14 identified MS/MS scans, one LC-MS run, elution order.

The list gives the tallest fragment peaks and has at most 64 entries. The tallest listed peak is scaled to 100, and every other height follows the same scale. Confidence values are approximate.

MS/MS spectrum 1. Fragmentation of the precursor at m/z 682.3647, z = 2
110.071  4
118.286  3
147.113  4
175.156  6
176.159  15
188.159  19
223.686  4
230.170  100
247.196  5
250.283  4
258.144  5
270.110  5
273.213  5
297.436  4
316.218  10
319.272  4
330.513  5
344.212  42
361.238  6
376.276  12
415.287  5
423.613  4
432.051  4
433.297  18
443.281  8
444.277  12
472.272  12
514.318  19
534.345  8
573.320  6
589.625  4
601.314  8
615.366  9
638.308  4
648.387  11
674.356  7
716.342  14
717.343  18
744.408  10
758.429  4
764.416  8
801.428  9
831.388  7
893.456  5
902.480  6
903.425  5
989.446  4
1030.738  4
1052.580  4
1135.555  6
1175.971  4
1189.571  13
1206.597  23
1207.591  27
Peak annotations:
m/z 230.170: tag ion
m/z 316.218: a1
m/z 344.212: b1
m/z 376.276: y1
m/z 415.287: y2-H2O
m/z 433.297: y2
m/z 444.277: a2
m/z 472.272: b2
m/z 534.345: y3
m/z 573.320: a3
m/z 601.314: b3
m/z 648.387: y4
m/z 716.342: b4
Sequences that fit:
#1 [TMT6plex]-NQEDNTGK[TMT6plex] (99%)
Chemical formula: C50[13C]8H96N14[15N]2O21 | Precursor mass error: +0.3 ppm | Matched intensity: 45% | Residues whose order the peaks leave open: none

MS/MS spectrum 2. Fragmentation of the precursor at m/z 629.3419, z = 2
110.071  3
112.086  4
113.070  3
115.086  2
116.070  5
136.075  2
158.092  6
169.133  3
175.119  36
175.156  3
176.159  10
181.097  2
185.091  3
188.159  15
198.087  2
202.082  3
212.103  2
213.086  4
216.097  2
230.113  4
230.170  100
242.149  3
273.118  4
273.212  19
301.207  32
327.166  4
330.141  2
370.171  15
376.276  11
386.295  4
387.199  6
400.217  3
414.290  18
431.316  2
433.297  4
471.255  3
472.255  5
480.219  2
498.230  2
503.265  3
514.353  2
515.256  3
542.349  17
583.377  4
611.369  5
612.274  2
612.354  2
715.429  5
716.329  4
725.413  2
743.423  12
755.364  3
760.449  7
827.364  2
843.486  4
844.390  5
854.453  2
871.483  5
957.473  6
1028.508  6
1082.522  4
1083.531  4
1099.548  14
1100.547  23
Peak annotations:
m/z 112.086: R-NH3 immonium
m/z 158.092: y1-NH3
m/z 175.119: y1
m/z 185.091: internal PD-CO
m/z 198.087: internal QS-H2O
m/z 202.082: internal SN
m/z 213.086: internal PD
m/z 216.097: internal QS
m/z 230.170: tag ion
m/z 242.149: internal IQ
m/z 273.118: y2-NH3
m/z 273.212: a1
m/z 301.207: b1
m/z 330.141: internal QSN
m/z 370.171: y3-NH3
m/z 386.295: a2
m/z 387.199: y3
m/z 414.290: b2
m/z 498.230: y4-NH3
m/z 514.353: a3
m/z 515.256: y4
m/z 542.349: b3
m/z 611.369: b4-H2O
m/z 612.274: y5-NH3
m/z 612.354: b4-NH3
m/z 715.429: a5
m/z 716.329: y6
m/z 725.413: b5-H2O
m/z 743.423: b5
m/z 827.364: y7-NH3
m/z 843.486: a6
m/z 844.390: y7
m/z 854.453: b6-NH3
m/z 871.483: b6
m/z 957.473: y8
Sequences that fit:
#1 [TMT6plex]-AIQSNQPDR (99%)
Chemical formula: C49[13C]4H89N16[15N]O18 | Precursor mass error: +1.3 ppm | Matched intensity: 69% | Residues whose order the peaks leave open: S4-N5, P7-D8

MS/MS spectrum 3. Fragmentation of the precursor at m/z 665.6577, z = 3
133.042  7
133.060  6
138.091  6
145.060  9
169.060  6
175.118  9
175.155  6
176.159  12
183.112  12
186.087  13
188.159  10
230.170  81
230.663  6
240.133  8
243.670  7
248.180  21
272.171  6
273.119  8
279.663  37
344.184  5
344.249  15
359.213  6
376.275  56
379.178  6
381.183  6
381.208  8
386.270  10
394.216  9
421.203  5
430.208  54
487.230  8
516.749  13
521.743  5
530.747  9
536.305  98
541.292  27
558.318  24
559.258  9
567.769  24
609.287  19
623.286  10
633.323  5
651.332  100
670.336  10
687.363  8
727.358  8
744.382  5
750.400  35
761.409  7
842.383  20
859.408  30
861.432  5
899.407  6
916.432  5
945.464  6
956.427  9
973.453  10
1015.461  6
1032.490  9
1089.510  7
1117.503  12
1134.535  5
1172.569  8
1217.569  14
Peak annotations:
m/z 133.042: C(cam) immonium
m/z 145.060: internal GS
m/z 186.087: internal GQ
m/z 230.170: tag ion
m/z 273.119: internal SGQ
m/z 279.663: b3++
m/z 344.184: b4++
m/z 376.275: y1
m/z 386.270: b1
m/z 421.203: b6-H2O++
m/z 430.208: b6++
m/z 487.230: b8++
m/z 521.743: b9-H2O++
m/z 530.747: b9++
m/z 536.305: y2
m/z 541.292: b3-NH3
m/z 558.318: b3
m/z 559.258: b10++
m/z 623.286: b11++
m/z 633.323: y3-H2O
m/z 651.332: y3
m/z 670.336: b4-NH3
m/z 687.363: b4
m/z 727.358: b5-NH3
m/z 744.382: b5
m/z 750.400: y4
m/z 842.383: b6-NH3
m/z 859.408: b6
m/z 861.432: y5-NH3
m/z 899.407: b7-NH3
m/z 916.432: b7
m/z 956.427: b8-NH3
m/z 973.453: b8
m/z 1089.510: a10
m/z 1117.503: b10
Sequences that fit:
#1 [TMT6plex]-RGDEGDGGSGQVDC[Carbamidomethyl]K[TMT6plex] (99%)
Chemical formula: C73[13C]8H133N23[15N]2O31S | Precursor mass error: -0.8 ppm | Matched intensity: 73% | Residues whose order the peaks leave open: G2-D3

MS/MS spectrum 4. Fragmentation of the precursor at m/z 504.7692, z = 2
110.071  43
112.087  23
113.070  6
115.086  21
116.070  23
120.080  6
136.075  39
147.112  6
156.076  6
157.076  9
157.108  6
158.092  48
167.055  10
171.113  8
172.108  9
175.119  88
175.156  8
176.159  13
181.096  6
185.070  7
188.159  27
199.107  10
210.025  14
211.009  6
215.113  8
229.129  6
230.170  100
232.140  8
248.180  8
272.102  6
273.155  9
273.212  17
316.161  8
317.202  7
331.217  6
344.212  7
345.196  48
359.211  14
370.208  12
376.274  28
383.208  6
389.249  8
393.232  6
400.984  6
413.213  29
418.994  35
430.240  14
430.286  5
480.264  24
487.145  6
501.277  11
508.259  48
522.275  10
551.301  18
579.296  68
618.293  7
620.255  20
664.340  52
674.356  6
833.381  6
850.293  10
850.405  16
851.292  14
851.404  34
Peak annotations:
m/z 112.087: R-NH3 immonium
m/z 136.075: Y immonium
m/z 157.108: y1-H2O
m/z 158.092: y1-NH3
m/z 171.113: internal PT-CO
m/z 175.119: y1
m/z 181.096: internal PT-H2O
m/z 199.107: internal PT
m/z 215.113: y2-NH3
m/z 230.170: tag ion
m/z 232.140: y2
m/z 316.161: y3-NH3
m/z 317.202: a1
m/z 345.196: b1
m/z 413.213: y4-NH3
m/z 430.240: y4
m/z 480.264: a2
m/z 501.277: y5
m/z 508.259: b2
m/z 551.301: a3
m/z 579.296: b3
m/z 664.340: y6
Sequences that fit:
#1 [TMT6plex]-DYAPTGR (95%)
Chemical formula: C41[13C]4H70N11[15N]O14 | Precursor mass error: -0.1 ppm | Matched intensity: 56% | Residues whose order the peaks leave open: P4-T5

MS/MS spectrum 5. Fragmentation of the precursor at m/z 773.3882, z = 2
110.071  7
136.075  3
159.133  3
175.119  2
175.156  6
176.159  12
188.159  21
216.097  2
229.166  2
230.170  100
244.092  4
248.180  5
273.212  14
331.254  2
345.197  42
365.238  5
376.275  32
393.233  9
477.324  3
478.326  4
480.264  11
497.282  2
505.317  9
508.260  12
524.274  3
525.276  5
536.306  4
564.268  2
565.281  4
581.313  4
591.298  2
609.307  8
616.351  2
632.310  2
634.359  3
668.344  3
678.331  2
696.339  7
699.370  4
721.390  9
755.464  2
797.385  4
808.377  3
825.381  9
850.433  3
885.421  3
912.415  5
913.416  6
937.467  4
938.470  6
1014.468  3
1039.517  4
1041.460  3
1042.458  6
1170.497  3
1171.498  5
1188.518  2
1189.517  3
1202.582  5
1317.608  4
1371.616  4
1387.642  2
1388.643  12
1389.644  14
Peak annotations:
m/z 136.075: Y immonium
m/z 230.170: tag ion
m/z 345.197: b1
m/z 376.275: y1
m/z 480.264: a2
m/z 505.317: y2
m/z 508.260: b2
m/z 581.313: a3
m/z 591.298: b3-H2O
m/z 609.307: b3
m/z 616.351: y3-H2O
m/z 634.359: y3
m/z 668.344: a4
m/z 678.331: b4-H2O
m/z 696.339: b4
m/z 721.390: y4
m/z 797.385: a5
m/z 825.381: b5
m/z 850.433: y5
m/z 912.415: b6
m/z 937.467: y6
m/z 1041.460: b7
m/z 1170.497: b8
Sequences that fit:
#1 [TMT6plex]-DYTSESEEK[TMT6plex] (99%)
Chemical formula: C60[13C]8H106N12[15N]2O26 | Precursor mass error: +0.4 ppm | Matched intensity: 57% | Residues whose order the peaks leave open: none

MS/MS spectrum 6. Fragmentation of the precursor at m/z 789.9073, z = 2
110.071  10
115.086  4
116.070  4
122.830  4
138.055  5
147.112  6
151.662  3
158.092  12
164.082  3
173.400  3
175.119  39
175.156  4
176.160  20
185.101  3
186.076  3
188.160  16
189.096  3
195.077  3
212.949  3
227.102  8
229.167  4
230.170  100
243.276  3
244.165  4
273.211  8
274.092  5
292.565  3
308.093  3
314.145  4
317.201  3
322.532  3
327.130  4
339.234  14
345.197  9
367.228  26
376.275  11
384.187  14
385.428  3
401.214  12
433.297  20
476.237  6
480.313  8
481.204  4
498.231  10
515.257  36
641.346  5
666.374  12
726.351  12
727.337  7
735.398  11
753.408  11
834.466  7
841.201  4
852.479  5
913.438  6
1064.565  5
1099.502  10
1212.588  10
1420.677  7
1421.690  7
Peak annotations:
m/z 110.071: H immonium
m/z 158.092: y1-NH3
m/z 175.119: y1
m/z 227.102: internal PE
m/z 230.170: tag ion
m/z 327.130: internal PDN
m/z 339.234: a1
m/z 367.228: b1
m/z 384.187: y3-NH3
m/z 401.214: y3
m/z 480.313: b2
m/z 498.231: y4-NH3
m/z 515.257: y4
m/z 666.374: b4
m/z 727.337: y6
m/z 735.398: b5-H2O
m/z 753.408: b5
m/z 834.466: b6-H2O
m/z 852.479: b6
m/z 913.438: y8
m/z 1064.565: b8
m/z 1099.502: y10
m/z 1212.588: y11
Sequences that fit:
#1 [TMT6plex]-HLGESVPDNPER (99%)
Chemical formula: C64[13C]4H108N19[15N]O23 | Precursor mass error: -0.0 ppm | Matched intensity: 63% | Residues whose order the peaks leave open: G3-E4, P7-D8, P10-E11

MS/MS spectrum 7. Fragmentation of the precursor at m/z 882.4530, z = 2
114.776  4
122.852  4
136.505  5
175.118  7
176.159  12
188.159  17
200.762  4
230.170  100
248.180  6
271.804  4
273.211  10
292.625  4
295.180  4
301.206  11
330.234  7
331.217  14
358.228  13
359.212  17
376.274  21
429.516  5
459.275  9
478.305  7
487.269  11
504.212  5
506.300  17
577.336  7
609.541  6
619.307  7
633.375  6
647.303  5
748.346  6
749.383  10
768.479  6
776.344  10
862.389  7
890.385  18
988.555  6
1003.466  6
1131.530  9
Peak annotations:
m/z 230.170: tag ion
m/z 331.217: a1
m/z 359.212: b1
m/z 376.274: y1
m/z 459.275: a2
m/z 487.269: b2
m/z 619.307: a3
m/z 633.375: y3
m/z 647.303: b3
m/z 748.346: a4
m/z 776.344: b4
m/z 862.389: a5
m/z 890.385: b5
m/z 988.555: y6
m/z 1003.466: b6
m/z 1131.530: b7
Sequences that fit:
#1 [TMT6plex]-EQC[Carbamidomethyl]ENLQQEK[TMT6plex] (99%)
Chemical formula: C67[13C]8H124N18[15N]2O26S | Precursor mass error: -0.6 ppm | Matched intensity: 59% | Residues whose order the peaks leave open: Q8-E9

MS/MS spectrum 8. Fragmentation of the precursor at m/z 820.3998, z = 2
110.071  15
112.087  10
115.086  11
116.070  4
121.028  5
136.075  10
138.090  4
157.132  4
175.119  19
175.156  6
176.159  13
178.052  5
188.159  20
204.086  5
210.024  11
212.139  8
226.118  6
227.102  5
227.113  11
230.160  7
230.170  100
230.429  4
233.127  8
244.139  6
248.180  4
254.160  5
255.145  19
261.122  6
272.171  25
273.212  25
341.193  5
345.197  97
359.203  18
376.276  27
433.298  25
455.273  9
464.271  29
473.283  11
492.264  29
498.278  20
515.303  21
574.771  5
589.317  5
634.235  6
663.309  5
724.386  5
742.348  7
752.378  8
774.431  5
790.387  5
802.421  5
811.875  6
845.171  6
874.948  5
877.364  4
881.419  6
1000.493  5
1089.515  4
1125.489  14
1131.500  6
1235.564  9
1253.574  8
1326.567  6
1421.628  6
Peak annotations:
m/z 112.087: R-NH3 immonium
m/z 136.075: Y immonium
m/z 175.119: y1
m/z 230.170: tag ion
m/z 233.127: internal PY-CO
m/z 244.139: internal SR
m/z 254.160: y2-H2O
m/z 255.145: y2-NH3
m/z 261.122: internal PY
m/z 272.171: y2
m/z 341.193: internal SRP
m/z 345.197: b1
m/z 464.271: a2
m/z 492.264: b2
m/z 498.278: y4-NH3
m/z 515.303: y4
m/z 574.771: y9++
m/z 589.317: b3
m/z 634.235: internal PYEED
m/z 724.386: a4
m/z 742.348: y6-NH3
m/z 752.378: b4
m/z 881.419: b5
m/z 1125.489: b7
m/z 1131.500: y9-NH3
Sequences that fit:
#1 [TMT6plex]-DFPYEEDSRPR (99%)
Chemical formula: C69[13C]4H107N18[15N]O24 | Precursor mass error: +0.6 ppm | Matched intensity: 58% | Residues whose order the peaks leave open: E6-D7, S8-R9

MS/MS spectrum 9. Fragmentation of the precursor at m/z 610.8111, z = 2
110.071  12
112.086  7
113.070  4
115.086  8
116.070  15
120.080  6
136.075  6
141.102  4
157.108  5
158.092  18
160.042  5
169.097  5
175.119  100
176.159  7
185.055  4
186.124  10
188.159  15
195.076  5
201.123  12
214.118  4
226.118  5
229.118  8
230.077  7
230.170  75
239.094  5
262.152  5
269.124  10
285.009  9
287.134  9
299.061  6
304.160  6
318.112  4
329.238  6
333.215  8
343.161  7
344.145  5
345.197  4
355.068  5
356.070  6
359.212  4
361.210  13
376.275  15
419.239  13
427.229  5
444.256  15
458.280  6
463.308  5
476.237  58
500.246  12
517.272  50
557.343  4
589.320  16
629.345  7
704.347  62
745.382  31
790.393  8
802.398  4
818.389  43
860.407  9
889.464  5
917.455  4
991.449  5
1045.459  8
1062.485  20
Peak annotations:
m/z 112.086: R-NH3 immonium
m/z 157.108: y1-H2O
m/z 158.092: y1-NH3
m/z 175.119: y1
m/z 186.124: internal NV-CO
m/z 201.123: internal DI-CO
m/z 214.118: internal NV
m/z 229.118: internal DI
m/z 230.077: internal DN
m/z 230.170: tag ion
m/z 287.134: y2-NH3
m/z 304.160: y2
m/z 333.215: a1
m/z 343.161: internal IDN
m/z 344.145: internal DID
m/z 361.210: b1
m/z 476.237: b2
m/z 500.246: y4-NH3
m/z 517.272: y4
m/z 589.320: b3
m/z 704.347: b4
m/z 745.382: y6
m/z 790.393: a5
m/z 818.389: b5
m/z 860.407: y7
m/z 889.464: a6
m/z 917.455: b6
Sequences that fit:
#1 [TMT6plex]-MDIDNVER (99%)
Chemical formula: C47[13C]4H86N13[15N]O18S | Precursor mass error: +0.5 ppm | Matched intensity: 69% | Residues whose order the peaks leave open: none

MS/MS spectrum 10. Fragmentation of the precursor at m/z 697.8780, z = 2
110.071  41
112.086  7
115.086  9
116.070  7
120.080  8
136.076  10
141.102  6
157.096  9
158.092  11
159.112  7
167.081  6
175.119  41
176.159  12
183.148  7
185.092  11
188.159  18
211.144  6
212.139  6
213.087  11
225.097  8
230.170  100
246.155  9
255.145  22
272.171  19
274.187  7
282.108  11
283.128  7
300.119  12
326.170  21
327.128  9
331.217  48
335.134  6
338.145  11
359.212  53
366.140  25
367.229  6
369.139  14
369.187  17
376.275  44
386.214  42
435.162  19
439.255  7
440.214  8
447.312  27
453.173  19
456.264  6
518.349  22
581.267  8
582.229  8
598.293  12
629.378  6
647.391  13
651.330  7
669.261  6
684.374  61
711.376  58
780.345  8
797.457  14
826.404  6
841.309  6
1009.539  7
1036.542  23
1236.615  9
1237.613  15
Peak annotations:
m/z 112.086: R-NH3 immonium
m/z 158.092: y1-NH3
m/z 175.119: y1
m/z 183.148: internal PL-CO
m/z 185.092: internal PD-CO
m/z 211.144: internal PL
m/z 213.087: internal PD
m/z 230.170: tag ion
m/z 255.145: y2-NH3
m/z 272.171: y2
m/z 326.170: internal PLD
m/z 327.128: internal PDN
m/z 331.217: a1
m/z 359.212: b1
m/z 369.187: y3-NH3
m/z 386.214: y3
m/z 439.255: internal PLDL
m/z 440.214: internal LPDN
m/z 456.264: b2
m/z 581.267: y5-NH3
m/z 598.293: y5
m/z 651.330: internal PLDLPD
m/z 684.374: b4
m/z 711.376: y6
m/z 797.457: b5
m/z 826.404: y7
m/z 1009.539: b7
m/z 1036.542: y9
Sequences that fit:
#1 [TMT6plex]-EPLDLPDNPR (99%)
Chemical formula: C58[13C]4H100N15[15N]O20 | Precursor mass error: +0.7 ppm | Matched intensity: 58% | Residues whose order the peaks leave open: P6-D7

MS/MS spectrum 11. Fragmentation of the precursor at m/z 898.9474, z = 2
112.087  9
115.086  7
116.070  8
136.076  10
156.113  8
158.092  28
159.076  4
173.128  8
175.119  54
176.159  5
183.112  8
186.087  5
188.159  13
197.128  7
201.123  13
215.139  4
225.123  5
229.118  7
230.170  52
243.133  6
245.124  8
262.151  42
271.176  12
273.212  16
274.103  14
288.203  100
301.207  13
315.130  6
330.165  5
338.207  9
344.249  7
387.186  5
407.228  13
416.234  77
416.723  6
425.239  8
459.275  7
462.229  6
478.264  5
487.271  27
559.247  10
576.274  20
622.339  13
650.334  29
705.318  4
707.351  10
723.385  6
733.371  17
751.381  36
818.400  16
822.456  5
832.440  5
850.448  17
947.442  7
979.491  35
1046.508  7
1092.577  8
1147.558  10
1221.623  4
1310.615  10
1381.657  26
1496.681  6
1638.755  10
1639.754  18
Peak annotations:
m/z 112.087: R-NH3 immonium
m/z 136.076: Y immonium
m/z 158.092: y1-NH3
m/z 173.128: internal TV-CO
m/z 175.119: y1
m/z 183.112: internal TV-H2O
m/z 186.087: internal NA
m/z 201.123: internal TV
m/z 215.139: internal EL-CO
m/z 225.123: internal EL-H2O
m/z 229.118: internal VE
m/z 230.170: tag ion
m/z 243.133: internal EL
m/z 245.124: y2-NH3
m/z 262.151: y2
m/z 273.212: a1
m/z 301.207: b1
m/z 315.130: internal ENA
m/z 330.165: internal TVE
m/z 416.234: b2
m/z 459.275: a3
m/z 462.229: y4
m/z 487.271: b3
m/z 559.247: y5-NH3
m/z 576.274: y5
m/z 622.339: a4
m/z 650.334: b4
m/z 705.318: y6
m/z 723.385: a5
m/z 733.371: b5-H2O
m/z 751.381: b5
m/z 818.400: y7
m/z 822.456: a6
m/z 832.440: b6-H2O
m/z 850.448: b6
m/z 947.442: y8
m/z 979.491: b7
m/z 1046.508: y9
m/z 1092.577: b8
m/z 1147.558: y10
m/z 1221.623: b9
m/z 1310.615: y11
m/z 1381.657: y12
m/z 1496.681: y13
Sequences that fit:
#1 [TMT6plex]-ADAYTVELENAESR (99%)
Chemical formula: C73[13C]4H122N19[15N]O29 | Precursor mass error: +0.6 ppm | Matched intensity: 72% | Residues whose order the peaks leave open: A11-E12

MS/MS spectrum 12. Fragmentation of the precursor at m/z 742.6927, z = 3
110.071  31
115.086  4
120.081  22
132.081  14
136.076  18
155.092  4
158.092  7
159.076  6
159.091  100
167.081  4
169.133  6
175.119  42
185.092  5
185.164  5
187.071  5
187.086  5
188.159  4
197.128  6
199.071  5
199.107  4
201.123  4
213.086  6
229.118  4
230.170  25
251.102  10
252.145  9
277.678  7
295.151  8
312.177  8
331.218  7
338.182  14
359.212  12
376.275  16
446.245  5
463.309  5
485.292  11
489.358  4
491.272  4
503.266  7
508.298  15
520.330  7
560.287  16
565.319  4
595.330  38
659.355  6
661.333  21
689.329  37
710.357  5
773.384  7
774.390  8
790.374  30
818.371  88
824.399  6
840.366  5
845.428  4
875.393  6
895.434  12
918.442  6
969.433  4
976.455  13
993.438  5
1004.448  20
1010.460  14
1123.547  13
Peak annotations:
m/z 110.071: H immonium
m/z 158.092: y1-NH3
m/z 159.076: internal GE-CO
m/z 159.091: W immonium
m/z 167.081: internal SP-H2O
m/z 169.133: internal PV-CO
m/z 175.119: y1
m/z 185.092: internal SP
m/z 187.071: internal GE
m/z 197.128: internal PV
m/z 201.123: internal LD-CO
m/z 229.118: internal LD
m/z 230.170: tag ion
m/z 295.151: y2-NH3
m/z 312.177: y2
m/z 331.218: a1
m/z 359.212: b1
m/z 446.245: b2
m/z 491.272: y4-NH3
m/z 503.266: b3
m/z 508.298: y4
m/z 560.287: b4
m/z 595.330: y5
m/z 661.333: a5
m/z 689.329: b5
m/z 710.357: y6
m/z 790.374: a6
m/z 818.371: b6
m/z 824.399: y7
m/z 895.434: y8
m/z 976.455: a7
m/z 993.438: y9-NH3
m/z 1004.448: b7
m/z 1010.460: y9
m/z 1123.547: y10
Sequences that fit:
#1 [TMT6plex]-ESGGEEWVLDANDSPVHR (99%)
Chemical formula: C92[13C]4H145N26[15N]O34 | Precursor mass error: +0.5 ppm | Matched intensity: 74% | Residues whose order the peaks leave open: P15-V16

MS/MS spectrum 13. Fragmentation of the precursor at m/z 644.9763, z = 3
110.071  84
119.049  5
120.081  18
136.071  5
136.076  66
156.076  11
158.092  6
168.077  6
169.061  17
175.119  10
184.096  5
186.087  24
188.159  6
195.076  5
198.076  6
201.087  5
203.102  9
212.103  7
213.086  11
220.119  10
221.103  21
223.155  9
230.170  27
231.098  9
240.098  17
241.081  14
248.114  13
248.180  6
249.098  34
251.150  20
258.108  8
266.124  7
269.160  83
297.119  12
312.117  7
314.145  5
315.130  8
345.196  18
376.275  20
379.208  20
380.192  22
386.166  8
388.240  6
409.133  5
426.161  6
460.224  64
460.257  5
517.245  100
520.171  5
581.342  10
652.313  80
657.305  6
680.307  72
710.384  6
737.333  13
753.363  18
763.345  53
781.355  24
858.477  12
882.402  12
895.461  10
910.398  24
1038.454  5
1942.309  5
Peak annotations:
m/z 110.071: H immonium
m/z 136.076: Y immonium
m/z 158.092: internal QG-CO
m/z 186.087: internal QG
m/z 201.087: internal EA
m/z 203.102: internal TE-CO
m/z 213.086: internal TE-H2O
m/z 230.170: tag ion
m/z 231.098: internal TE
m/z 240.098: internal EQ-H2O
m/z 251.150: y2-H2O
m/z 258.108: internal EQ
m/z 266.124: internal QH
m/z 269.160: y2
m/z 297.119: internal EQG-H2O
m/z 314.145: internal QGQ
m/z 315.130: internal EQG
m/z 345.196: b1
m/z 379.208: y3-H2O
m/z 380.192: y3-NH3
m/z 386.166: internal GQEA
m/z 460.224: b2
m/z 517.245: b3
m/z 581.342: y5
m/z 652.313: a4
m/z 680.307: b4
m/z 710.384: y6
m/z 753.363: a5
m/z 763.345: b5-H2O
m/z 781.355: b5
m/z 882.402: a6
m/z 895.461: y8
m/z 910.398: b6
m/z 1038.454: b7
Sequences that fit:
#1 [TMT6plex]-DDGYTEQGQEALQHL (99%)
Chemical formula: C79[13C]4H126N21[15N]O31 | Precursor mass error: +0.4 ppm | Matched intensity: 76% | Residues whose order the peaks leave open: G8-Q9, A11-Q13, H14-L15

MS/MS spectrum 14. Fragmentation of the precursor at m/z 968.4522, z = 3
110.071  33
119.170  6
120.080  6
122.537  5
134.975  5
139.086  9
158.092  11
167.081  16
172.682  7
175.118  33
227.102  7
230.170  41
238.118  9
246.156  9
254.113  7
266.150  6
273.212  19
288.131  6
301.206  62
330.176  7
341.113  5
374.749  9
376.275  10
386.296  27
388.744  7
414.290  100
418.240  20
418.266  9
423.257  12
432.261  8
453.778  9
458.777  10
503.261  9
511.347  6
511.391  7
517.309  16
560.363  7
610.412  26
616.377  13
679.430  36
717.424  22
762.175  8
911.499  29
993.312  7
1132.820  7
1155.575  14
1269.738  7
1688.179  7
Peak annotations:
m/z 110.071: H immonium
m/z 158.092: y1-NH3
m/z 175.118: y1
m/z 230.170: tag ion
m/z 246.156: y2
m/z 273.212: a1
m/z 301.206: b1
m/z 330.176: y3-NH3
m/z 386.296: a2
m/z 414.290: b2
m/z 418.240: y4
m/z 511.347: b3
m/z 517.309: y5
m/z 610.412: b4
m/z 616.377: y6
m/z 679.430: b5-H3PO4
m/z 717.424: y7
m/z 911.499: y9
m/z 1155.575: y11
Sequences that fit:
#1 [TMT6plex]-AIPVS[Phospho]PSAVEEDEDEDGHTVVATAR (95%)
Chemical formula: C116[13C]4H193N31[15N]O49P | Precursor mass error: -3.0 ppm | Matched intensity: 70% | Residues whose order the peaks leave open: S5-D14, E15-D16, G17-H18, A22-T23

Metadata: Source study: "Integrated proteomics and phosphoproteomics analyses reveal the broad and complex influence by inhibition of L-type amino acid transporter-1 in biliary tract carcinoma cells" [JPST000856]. The sample was taken from Homo sapiens. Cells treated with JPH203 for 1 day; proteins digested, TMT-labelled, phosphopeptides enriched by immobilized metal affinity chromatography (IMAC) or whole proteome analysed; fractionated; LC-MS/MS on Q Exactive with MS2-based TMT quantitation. Protein digestion was performed with trypsin. Instrument used: Q Exactive.